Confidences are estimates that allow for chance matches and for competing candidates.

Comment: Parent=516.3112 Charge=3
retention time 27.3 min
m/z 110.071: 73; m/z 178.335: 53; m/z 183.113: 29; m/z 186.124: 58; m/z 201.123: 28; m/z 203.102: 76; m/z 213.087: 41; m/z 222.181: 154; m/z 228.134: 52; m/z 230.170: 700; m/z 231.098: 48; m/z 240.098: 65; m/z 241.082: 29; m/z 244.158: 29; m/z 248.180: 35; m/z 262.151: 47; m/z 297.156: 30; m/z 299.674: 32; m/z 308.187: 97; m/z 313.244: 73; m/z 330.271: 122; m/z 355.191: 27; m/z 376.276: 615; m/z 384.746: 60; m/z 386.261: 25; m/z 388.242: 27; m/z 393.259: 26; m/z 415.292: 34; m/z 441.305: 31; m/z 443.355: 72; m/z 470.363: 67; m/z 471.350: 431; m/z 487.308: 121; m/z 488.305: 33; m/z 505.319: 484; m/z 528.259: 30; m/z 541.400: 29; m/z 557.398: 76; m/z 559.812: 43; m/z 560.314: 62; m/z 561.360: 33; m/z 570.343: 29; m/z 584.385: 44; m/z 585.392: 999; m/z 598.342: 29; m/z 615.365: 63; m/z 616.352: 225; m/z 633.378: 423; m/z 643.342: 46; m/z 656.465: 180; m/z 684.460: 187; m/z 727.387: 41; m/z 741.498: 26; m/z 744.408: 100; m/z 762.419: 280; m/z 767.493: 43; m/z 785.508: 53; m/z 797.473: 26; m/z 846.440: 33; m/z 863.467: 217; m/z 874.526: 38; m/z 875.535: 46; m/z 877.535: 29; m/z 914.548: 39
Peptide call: K(+229.16)LNVTEQEK(+229.16)
Confidence in the match: probable
Could also be: nothing close
Modifications: a TMT 6/10/11-plex tag on K1 and a TMT 6/10/11-plex tag on K9
Precursor mass error: -0.9 ppm
Matched intensity: 80%
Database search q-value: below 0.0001
Taxon: Homo sapiens
Neutral mass: 1545.912 Da
Fragment assignments:
b3 585.392
intact tag 230.170
y1 376.276
y2 505.319
b2 471.350
y3 633.378
y4 762.419
y3-NH3 616.352
y5 863.467
b4 684.460
a4 656.465
a1 330.271
y2-H2O 487.308
y4-H2O 744.408
y3-H2O^2+ 308.187
internal TE-CO 203.102
a3 557.398
a2 443.355
y3-H2O 615.365
b5-NH3^2+ 384.746
b5 785.508
internal LN 228.134
internal TE 231.098
b5-H2O 767.493
internal TE-H2O 213.087
b6 914.548
y5-NH3 846.440
y2-H2O^2+ 244.158
internal VT-H2O 183.113
internal VT 201.123
b5^2+ 393.259

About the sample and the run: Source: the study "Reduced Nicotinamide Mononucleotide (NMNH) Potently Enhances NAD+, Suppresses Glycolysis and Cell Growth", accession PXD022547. Sample: Homo sapiens. For digestion, trypsin was used. The peptide ions were fragmented by HCD; the mass spectrometer was Orbitrap Fusion Lumos.